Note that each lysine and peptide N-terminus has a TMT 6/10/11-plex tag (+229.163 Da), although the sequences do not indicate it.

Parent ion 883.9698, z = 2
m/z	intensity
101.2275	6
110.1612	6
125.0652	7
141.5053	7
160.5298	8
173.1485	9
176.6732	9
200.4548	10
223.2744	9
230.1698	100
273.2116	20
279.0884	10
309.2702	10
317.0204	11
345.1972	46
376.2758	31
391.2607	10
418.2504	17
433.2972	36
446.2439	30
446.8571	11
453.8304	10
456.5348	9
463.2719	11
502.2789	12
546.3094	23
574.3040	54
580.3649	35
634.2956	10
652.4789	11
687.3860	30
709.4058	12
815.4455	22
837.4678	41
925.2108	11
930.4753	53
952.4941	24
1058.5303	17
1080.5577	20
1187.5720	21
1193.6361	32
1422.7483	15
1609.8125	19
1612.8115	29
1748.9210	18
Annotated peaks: y1 376.2758 | y2 433.2972 | y3 580.3649 | y4 709.4058 | y5 837.4678 | y6 952.4941 | y7 1080.5577 | y8 1193.6361 | y10 1422.7483 | b1 345.1972 | b2 446.2439 | b3 574.3040 | b4 687.3860 | b5 815.4455 | b6 930.4753 | b7 1058.5303 | b8 1187.5720 | a2 418.2504 | a3 546.3094 | tag ion 230.1698
Interpretation: DTQLQDQEFGK
Chance of being right: 99%
Modified residues: only the fixed ones | Molecular formula: C71[13C]8H125N17[15N]2O26 | Calculated monoisotopic mass: 1765.9252 Da | Precursor mass error: -0.1 ppm

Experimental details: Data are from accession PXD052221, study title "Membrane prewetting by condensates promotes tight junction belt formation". The sample comes from Canis lupus familiaris. Experimental condition: strain: MDCK-II. Digest: trypsin. The data come from Orbitrap Fusion Lumos.